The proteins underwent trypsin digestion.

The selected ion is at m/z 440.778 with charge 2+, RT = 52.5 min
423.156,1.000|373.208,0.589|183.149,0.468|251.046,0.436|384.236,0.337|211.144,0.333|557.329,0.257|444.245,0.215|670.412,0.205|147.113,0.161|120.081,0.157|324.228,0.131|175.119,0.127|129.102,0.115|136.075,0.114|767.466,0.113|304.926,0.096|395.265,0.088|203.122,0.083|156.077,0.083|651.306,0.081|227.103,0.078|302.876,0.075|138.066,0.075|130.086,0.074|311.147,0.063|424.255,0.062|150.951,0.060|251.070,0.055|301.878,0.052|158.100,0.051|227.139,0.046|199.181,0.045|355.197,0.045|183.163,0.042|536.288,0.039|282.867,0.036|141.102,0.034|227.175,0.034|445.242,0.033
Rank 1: IPLLAPEK, 99%
Modifications: none | Molecular formula: C42H73N9O11 | Explained intensity: 53% | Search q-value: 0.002 | Protein's organism: Salpingoeca rosetta | Observed mass: 879.541 Da | Order not shown by the fragments: P6-E7
Labelled peaks:
129.102	y1-H2O
130.086	y1-NH3
147.113	y1
183.149	a2
199.181	internal-LL-CO
211.144	b2
227.103	internal-PE
227.175	internal-LL
324.228	b3
355.197	y3-H2O
373.208	y3
384.236	y7²⁺
395.265	internal-PLLA
444.245	y4
557.329	y5
670.412	y6
767.466	y7